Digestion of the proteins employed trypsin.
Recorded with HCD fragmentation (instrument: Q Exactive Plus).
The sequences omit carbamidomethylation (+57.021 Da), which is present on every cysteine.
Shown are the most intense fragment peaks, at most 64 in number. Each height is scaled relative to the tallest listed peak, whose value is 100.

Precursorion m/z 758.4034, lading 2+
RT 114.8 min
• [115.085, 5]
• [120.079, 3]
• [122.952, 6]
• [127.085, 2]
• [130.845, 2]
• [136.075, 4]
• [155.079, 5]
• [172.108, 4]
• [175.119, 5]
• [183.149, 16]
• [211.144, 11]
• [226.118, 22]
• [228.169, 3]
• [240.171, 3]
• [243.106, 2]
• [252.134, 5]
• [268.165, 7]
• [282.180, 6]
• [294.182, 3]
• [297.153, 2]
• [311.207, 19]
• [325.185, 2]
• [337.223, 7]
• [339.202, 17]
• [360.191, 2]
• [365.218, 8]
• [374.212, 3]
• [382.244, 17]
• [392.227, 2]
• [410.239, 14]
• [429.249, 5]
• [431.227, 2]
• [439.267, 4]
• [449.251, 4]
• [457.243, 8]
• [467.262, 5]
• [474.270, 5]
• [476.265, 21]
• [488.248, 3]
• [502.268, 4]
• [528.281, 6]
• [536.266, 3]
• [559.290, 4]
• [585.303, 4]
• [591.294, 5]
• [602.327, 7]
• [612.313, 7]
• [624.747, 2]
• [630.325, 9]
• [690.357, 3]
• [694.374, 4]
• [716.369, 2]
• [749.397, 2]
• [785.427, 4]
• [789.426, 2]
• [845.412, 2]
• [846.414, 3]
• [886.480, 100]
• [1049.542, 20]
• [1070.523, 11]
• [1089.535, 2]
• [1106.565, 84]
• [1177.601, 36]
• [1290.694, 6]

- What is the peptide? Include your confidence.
  AGPLAGYPVVDMGIR
Est. probability: 99%

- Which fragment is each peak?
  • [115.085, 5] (unassigned)
• [120.079, 3] (unassigned)
• [122.952, 6] (unassigned)
• [127.085, 2] (internal-GP-28)
• [130.845, 2] (unassigned)
• [136.075, 4] (immonium Y)
• [155.079, 5] (internal-GP)
• [172.108, 4] (unassigned)
• [175.119, 5] (y1)
• [183.149, 16] (internal-PL-28)
• [211.144, 11] (internal-PL)
• [226.118, 22] (b3)
• [228.169, 3] (unassigned)
• [240.171, 3] (unassigned)
• [243.106, 2] (unassigned)
• [252.134, 5] (unassigned)
• [268.165, 7] (internal-GPL)
• [282.180, 6] (internal-PLA)
• [294.182, 3] (unassigned)
• [297.153, 2] (unassigned)
• [311.207, 19] (a4)
• [325.185, 2] (unassigned)
• [337.223, 7] (unassigned)
• [339.202, 17] (b4)
• [360.191, 2] (internal-YPV)
• [365.218, 8] (unassigned)
• [374.212, 3] (unassigned)
• [382.244, 17] (a5)
• [392.227, 2] (b5-18)
• [410.239, 14] (b5)
• [429.249, 5] (unassigned)
• [431.227, 2] (unassigned)
• [439.267, 4] (a6)
• [449.251, 4] (b6-18)
• [457.243, 8] (unassigned)
• [467.262, 5] (b6)
• [474.270, 5] (unassigned)
• [476.265, 21] (y4)
• [488.248, 3] (unassigned)
• [502.268, 4] (internal-PLAGY)
• [528.281, 6] (unassigned)
• [536.266, 3] (unassigned)
• [559.290, 4] (unassigned)
• [585.303, 4] (unassigned)
• [591.294, 5] (y5)
• [602.327, 7] (a7)
• [612.313, 7] (b7-18)
• [624.747, 2] (unassigned)
• [630.325, 9] (b7)
• [690.357, 3] (y6)
• [694.374, 4] (y13^2+)
• [716.369, 2] (unassigned)
• [749.397, 2] (p-18^2+)
• [785.427, 4] (unassigned)
• [789.426, 2] (y7)
• [845.412, 2] (unassigned)
• [846.414, 3] (unassigned)
• [886.480, 100] (y8)
• [1049.542, 20] (y9)
• [1070.523, 11] (unassigned)
• [1089.535, 2] (y10-17)
• [1106.565, 84] (y10)
• [1177.601, 36] (y11)
• [1290.694, 6] (y12)

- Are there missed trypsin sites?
  No missed sites.